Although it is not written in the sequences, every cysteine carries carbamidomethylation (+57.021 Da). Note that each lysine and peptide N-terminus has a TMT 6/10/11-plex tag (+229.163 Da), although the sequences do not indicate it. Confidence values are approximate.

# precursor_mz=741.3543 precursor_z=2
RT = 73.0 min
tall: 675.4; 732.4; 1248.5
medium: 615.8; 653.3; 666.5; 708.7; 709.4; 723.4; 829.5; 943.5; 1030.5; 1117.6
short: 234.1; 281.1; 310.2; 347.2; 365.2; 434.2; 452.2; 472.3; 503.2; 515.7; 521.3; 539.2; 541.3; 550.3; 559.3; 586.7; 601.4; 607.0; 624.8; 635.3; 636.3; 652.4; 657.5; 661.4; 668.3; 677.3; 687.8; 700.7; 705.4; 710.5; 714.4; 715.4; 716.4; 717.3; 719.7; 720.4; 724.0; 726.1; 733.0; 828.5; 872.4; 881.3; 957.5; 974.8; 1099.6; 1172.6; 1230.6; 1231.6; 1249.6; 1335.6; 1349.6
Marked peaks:
732.4 parent-H2O++
1248.5 b9+
829.5 b5+
1117.6 b8+
653.3 y6+
1030.5 b7+
943.5 b6+
234.1 y2+
1099.6 b8-H2O+
539.2 y5+
365.2 y3+
716.4 b4+
452.2 y4+
1249.6 b9+ 13C
601.4 b3+
521.3 y5-H2O+
472.3 b2+
347.2 y3-H2O+
635.3 y6-H2O+
1231.6 b9-NH3+
881.3 y8+
1349.6 b10+
434.2 y4-H2O+
1230.6 b9-H2O+
717.3 b4+ 13C
Proposed peptide: LEEDINSSMTN (99%)
Calculated monoisotopic mass: 1480.6918 Da; Precursor error: +1.5 ppm; Bonds covered: 9 of 10; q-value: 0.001; Measured neutral mass: 1480.694 Da; Residues whose order the peaks leave open: L1-E2

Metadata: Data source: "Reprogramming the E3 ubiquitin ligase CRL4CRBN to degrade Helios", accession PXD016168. Derived from Homo sapiens. Conditions of this sample: run type: fraction series; strain: Jurkat; material: cells; health: T-cell acute lymphoblastic leukemia cell line; time: 4 hours; tmt channels: vehicle (DMSO) x3, ALV1 1 µM, ALV2 1 µM; fraction: 2. Cleaved with trypsin. MS2 spectra: CID, acquired on Orbitrap Fusion Lumos. Fragment m/z values are accurate only to about 0.5.